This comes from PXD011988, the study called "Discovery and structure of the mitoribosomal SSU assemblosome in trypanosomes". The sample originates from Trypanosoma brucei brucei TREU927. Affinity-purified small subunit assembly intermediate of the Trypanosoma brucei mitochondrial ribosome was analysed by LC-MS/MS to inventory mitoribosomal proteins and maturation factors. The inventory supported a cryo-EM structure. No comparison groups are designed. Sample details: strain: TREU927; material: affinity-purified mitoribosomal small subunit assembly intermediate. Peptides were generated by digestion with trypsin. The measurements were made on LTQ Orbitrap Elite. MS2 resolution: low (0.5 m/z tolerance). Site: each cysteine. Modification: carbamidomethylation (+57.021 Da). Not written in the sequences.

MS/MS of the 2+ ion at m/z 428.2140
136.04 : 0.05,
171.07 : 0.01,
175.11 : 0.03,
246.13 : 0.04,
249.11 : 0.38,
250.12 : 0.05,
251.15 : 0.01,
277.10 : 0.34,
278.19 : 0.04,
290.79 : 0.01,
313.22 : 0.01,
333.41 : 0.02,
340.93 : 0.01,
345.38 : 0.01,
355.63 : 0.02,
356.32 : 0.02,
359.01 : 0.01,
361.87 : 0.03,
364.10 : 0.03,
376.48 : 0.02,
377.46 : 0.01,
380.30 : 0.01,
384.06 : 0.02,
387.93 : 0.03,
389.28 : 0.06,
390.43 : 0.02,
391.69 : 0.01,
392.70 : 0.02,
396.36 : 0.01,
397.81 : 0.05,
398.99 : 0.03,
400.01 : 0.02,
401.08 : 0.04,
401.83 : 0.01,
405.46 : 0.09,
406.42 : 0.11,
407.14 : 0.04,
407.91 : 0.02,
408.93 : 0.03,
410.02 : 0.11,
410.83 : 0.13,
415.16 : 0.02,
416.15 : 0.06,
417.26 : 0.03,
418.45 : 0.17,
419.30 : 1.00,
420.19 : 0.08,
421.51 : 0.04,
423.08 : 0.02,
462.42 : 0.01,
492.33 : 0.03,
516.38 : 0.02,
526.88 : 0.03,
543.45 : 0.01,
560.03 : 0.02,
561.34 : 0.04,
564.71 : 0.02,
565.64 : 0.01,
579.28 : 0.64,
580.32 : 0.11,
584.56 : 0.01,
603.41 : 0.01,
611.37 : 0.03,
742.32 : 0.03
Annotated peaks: imm Y at 136.04; y1 at 175.11; a2 at 249.11; b2 at 277.10; b3 at 364.10; y3 at 405.46; p-18(2+) at 419.30; y4 at 492.33; y5-18 at 561.34; y5 at 579.28; y5 iso1 at 580.32; y6 at 742.32
Likeliest peptide: LYSSTER
Assignment confidence: fairly high, 90%
Other possibilities: n/a
Mods: none
Elemental formula: C36H58N10O14
Calculated mass: 854.4134 Da
Mass error: +0.1 ppm
Share of listed intensity explained: 62%
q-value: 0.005
Species: Trypanosoma brucei
Precursor neutral mass: 854.413 Da
Stretches of unproven order: T5-E6